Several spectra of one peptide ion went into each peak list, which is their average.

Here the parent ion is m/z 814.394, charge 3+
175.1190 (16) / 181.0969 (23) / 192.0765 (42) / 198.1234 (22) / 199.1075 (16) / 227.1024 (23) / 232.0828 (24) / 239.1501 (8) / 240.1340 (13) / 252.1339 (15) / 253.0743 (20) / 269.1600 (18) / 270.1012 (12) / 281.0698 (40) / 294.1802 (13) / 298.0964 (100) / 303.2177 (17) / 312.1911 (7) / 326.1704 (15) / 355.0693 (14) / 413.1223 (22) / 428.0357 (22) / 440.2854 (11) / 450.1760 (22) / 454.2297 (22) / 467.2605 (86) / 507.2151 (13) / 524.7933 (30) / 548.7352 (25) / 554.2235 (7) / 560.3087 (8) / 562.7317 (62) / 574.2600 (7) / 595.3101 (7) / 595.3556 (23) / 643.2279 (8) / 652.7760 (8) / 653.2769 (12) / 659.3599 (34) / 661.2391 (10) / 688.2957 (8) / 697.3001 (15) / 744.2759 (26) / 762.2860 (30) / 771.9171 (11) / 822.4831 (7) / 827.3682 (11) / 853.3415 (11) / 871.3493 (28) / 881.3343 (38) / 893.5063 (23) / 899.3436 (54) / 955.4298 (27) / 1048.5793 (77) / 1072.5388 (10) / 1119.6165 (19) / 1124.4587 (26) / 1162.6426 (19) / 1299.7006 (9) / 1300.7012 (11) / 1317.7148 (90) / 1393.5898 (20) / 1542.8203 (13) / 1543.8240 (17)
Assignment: C[Carbamidomethyl]HDTFTHPQPTAPEVQKPTLH (99%)
Modified residues: carbamidomethylation on C1; Chemical formula: C107H161N31O33S; Share of listed intensity explained: 74%; Protein match: UPF0149 protein YgfB (ygfB, P0A8C4); Residues: 172-192; Taxon: Escherichia coli; Order not fixed by the main ion series: C1-H2, T4-F5, P8-Q9, P10-T11, P13-E14, V15-Q16, P18-T19, L20-H21
What each peak is:
181.0969  PT-H2O internal
199.1075  PT internal
227.1024  PE internal
269.1600  y2
270.1012  a2
294.1802  PTL-H2O internal
298.0964  b2
312.1911  PTL internal
326.1704  PEV internal
413.1223  b3
440.2854  KPTL internal
450.1760  b7 2+
454.2297  PEVQ internal
467.2605  y4
524.7933  y9 2+
554.2235  b9-NH3 2+
560.3087  y10 2+
562.7317  b9 2+
595.3101  PTAPEV internal
595.3556  y5
643.2279  b5-H2O
652.7760  b11-H2O 2+
653.2769  b11-H2O 2+ iso1
659.3599  y12 2+
661.2391  b5
688.2957  b12-H2O 2+
697.3001  b12 2+
744.2759  b6-H2O
762.2860  b6
771.9171  y14 2+
822.4831  y7
871.3493  a7
881.3343  b7-H2O
899.3436  b7
1048.5793  y9
1072.5388  y19 2+
1119.6165  y10
1124.4587  b9
1299.7006  y12-H2O
1300.7012  y12-H2O iso1
1317.7148  y12
1393.5898  b12
1542.8203  y14
1543.8240  y14 iso1

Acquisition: The sample under study is from Escherichia coli. Frag. method: HCD.